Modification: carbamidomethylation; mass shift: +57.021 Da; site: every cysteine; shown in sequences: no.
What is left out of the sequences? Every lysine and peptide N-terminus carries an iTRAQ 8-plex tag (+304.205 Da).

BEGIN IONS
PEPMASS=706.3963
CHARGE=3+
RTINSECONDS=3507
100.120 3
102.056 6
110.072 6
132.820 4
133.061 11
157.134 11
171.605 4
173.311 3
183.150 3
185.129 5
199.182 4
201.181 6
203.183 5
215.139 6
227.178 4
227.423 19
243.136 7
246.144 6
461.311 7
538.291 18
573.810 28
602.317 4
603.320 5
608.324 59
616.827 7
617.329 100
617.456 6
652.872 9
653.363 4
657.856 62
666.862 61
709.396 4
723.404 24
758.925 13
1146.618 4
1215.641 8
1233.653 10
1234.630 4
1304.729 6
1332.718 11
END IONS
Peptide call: RPPTFGDASVIALELLN (confidence 99%)
Mods: only the fixed ones; Formula: C89[13C]7H157N24[15N]O28; Monoisotopic mass: 2116.1835 Da; Mass error: -7.8 ppm; Cleavages seen: 9 of 16; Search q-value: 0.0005; Observed mass: 2116.167 Da; Order not fixed by the main ion series: P2-D7, L13-L15
Fragment matches: 133.061 [y1], 246.144 [y2], 461.311 [b1], 538.291 [b7++], 1146.618 [b8], 573.810 [b8++], 1233.653 [b9], 617.329 [b9++], 1332.718 [b10], 666.862 [b10++], 723.404 [b11++], 758.925 [b12++], 1215.641 [b9-H2O], 608.324 [b9-H2O++], 657.856 [b10-H2O++], 1304.729 [a10], 157.134 [int. IA-CO], 185.129 [int. IA], 102.056 [imm(E)]

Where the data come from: Material from Capra hircus was analysed. Proteolysis: trypsin. These spectra were measured on Q Exactive HF.